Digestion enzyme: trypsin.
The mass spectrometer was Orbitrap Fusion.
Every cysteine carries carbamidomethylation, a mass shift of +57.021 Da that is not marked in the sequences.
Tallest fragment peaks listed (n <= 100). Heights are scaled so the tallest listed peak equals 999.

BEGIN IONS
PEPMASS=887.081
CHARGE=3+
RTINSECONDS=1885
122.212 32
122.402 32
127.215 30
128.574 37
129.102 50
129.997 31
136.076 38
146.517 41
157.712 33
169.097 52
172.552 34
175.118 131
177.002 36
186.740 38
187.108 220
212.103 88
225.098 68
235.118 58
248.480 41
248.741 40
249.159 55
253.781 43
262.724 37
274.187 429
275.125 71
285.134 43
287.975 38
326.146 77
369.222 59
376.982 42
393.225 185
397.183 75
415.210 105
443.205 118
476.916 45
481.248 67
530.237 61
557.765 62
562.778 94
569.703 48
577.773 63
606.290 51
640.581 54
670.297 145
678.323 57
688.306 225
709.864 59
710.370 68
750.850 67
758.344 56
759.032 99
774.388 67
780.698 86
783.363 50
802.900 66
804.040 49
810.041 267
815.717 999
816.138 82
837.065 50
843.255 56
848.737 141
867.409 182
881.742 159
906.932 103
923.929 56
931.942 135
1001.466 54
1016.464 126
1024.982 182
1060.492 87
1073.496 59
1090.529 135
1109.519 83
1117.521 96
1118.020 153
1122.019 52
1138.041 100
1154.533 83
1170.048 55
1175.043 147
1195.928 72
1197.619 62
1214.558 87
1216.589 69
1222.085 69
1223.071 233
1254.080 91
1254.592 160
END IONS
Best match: DVPNNAWEEGEYRGGAEPYRPPR (0.99)
PTMs: none
Bonds covered: 14 of 22
Order not fixed by the main ion series: Y12-E17, P18-R20
Peak annotations: 136.076 is Imm-Y, 175.118 is y1+, 187.108 is a2+, 326.146 is internal PNN, 369.222 is y3+, 393.225 is y6++, 397.183 is internal PNNA, 709.864 is y12++, 710.370 is y12++ M+1, 774.388 is y13++, 783.363 is y20+++, 802.900 is y14++, 815.717 is y21+++, 848.737 is y22+++, 867.409 is y15++, 931.942 is y16++, 1016.464 is y17-NH3++, 1024.982 is y17++, 1060.492 is y18++, 1117.521 is y19++, 1118.020 is y19++ M+1, 1214.558 is y21-NH3++, 1223.071 is y21++